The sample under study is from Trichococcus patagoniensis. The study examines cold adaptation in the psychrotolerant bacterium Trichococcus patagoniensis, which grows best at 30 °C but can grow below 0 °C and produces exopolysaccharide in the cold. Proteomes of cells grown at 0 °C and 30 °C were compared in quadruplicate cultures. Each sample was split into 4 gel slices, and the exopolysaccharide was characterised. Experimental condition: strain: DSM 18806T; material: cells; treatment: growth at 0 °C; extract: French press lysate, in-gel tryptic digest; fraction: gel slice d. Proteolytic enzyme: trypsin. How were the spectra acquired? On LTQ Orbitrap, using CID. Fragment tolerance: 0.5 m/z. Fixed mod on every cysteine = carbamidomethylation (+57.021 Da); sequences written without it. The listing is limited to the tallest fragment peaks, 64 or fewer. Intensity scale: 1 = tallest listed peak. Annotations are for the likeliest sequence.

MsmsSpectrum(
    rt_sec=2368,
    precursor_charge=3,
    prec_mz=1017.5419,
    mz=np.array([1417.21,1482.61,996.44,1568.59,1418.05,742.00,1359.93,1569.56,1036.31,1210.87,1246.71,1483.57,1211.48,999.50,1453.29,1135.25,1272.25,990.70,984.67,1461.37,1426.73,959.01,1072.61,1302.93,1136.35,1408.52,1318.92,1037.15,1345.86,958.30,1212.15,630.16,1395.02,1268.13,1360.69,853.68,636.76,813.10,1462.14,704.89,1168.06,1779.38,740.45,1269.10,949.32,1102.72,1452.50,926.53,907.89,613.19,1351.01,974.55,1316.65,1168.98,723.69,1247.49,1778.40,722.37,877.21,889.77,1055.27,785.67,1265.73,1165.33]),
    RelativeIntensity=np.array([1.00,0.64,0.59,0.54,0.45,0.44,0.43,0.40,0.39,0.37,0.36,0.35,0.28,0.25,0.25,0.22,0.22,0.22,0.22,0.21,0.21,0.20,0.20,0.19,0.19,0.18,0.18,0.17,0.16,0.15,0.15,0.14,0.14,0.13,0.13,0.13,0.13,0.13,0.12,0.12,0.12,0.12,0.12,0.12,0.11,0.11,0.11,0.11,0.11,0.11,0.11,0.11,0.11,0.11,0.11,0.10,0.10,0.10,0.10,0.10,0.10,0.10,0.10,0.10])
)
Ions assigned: 722.37 = y6, 949.32 = y8, 1036.31 = y9, 1135.25 = y10, 1272.25 = y11, 636.76 = y11 2+, 1482.61 = y13, 813.10 = y15 2+, 877.21 = y16 2+, 1210.87 = y23 2+, 1268.13 = y24 2+, 1318.92 = y25 2+, 630.16 = b6, 1568.59 = b16, 889.77 = b18 2+, 958.30 = b19 2+, 1165.33 = b23 2+, 1246.71 = b24 2+, 1302.93 = b25 2+, 1359.93 = b26 2+, 1417.21 = b27 2+, 613.19 = b6-NH3, 704.89 = b14-H2O 2+, 742.00 = y13 2+ or y21 3+, 1055.27 = b11 or y19 2+, 1452.50 = b28 2+ or y28-H2O 2+, 1037.15 = y9 M+1, 1136.35 = y10 M+1, 1483.57 = y13 M+1, 1569.56 = b16 M+1
Putative IDs:
- KASQTNPTGGILEEAAPIHVSNIM[+31.9898]LIDAK | 90%
PTMs: dioxidation on M24; Molecular formula: C131H220N36O45S; Monoisotopic mass: 3049.5754 Da; Error: +9.3 ppm; Matched intensity: 57%; Bonds covered: 15 of 28; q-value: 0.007; From protein: Large ribosomal subunit protein uL24 (rplX, A0A2T5IP82); Location: 46-74; Organism: Trichococcus patagoniensis; Neutral mass: 3049.604 Da; Residues the ladder does not order: K1-Q4, P7-E13, P17-I18, N22-I23, A28-K29